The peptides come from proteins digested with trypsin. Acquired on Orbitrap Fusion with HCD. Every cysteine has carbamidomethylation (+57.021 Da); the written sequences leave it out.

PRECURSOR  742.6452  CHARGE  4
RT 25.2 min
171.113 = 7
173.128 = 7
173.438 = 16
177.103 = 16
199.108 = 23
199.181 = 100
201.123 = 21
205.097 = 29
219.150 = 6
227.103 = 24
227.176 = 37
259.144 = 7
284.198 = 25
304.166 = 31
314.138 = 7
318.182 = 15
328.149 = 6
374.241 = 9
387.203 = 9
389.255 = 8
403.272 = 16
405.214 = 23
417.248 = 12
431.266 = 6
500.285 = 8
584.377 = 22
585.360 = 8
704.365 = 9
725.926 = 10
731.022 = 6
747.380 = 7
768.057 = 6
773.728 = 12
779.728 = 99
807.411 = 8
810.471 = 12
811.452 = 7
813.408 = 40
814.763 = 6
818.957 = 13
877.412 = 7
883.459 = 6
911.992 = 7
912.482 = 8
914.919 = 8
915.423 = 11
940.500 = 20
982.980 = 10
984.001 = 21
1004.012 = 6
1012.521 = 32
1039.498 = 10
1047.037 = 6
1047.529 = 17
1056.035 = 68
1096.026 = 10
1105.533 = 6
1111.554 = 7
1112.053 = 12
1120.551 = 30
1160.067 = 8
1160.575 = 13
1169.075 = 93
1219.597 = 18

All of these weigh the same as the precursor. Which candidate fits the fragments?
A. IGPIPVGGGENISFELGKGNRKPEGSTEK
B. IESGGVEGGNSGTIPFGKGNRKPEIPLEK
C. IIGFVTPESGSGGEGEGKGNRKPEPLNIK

Answer: C (IIGFVTPESGSGGEGEGKGNRKPEPLNIK).

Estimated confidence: 0.99
Ion assignments: y3 = 374.241; y5 = 584.377; y7 = 810.471; y13 2+ = 725.926; y15 2+ = 818.957; y17 2+ = 911.992; y18 2+ = 940.500; y19 2+ = 984.001; y20 2+ = 1012.521; y21 2+ = 1056.035; y21 3+ = 704.365; y22 2+ = 1120.551; y22 3+ = 747.380; y23 2+ = 1169.075; y23 3+ = 779.728; y24 2+ = 1219.597; y24 3+ = 813.408; b2 = 227.176; b3 = 284.198; b4 = 431.266; y20-NH3 2+ = 1004.012; y21-H2O 2+ = 1047.037; y21-NH3 2+ = 1047.529; y22-H2O 2+ = 1111.554; y22-NH3 2+ = 1112.053; y23-H2O 2+ = 1160.067; y23-NH3 2+ = 1160.575; a2 = 199.181; a4 = 403.272; IG internal = 171.113; VT-CO internal = 173.128; GF-CO internal = 177.103; TP internal = 199.108; VT internal = 201.123; GF internal = 205.097; PE internal = 227.103; GFV internal = 304.166; IGF internal = 318.182; TPE internal = 328.149; GFVT internal = 405.214; IGFV internal = 417.248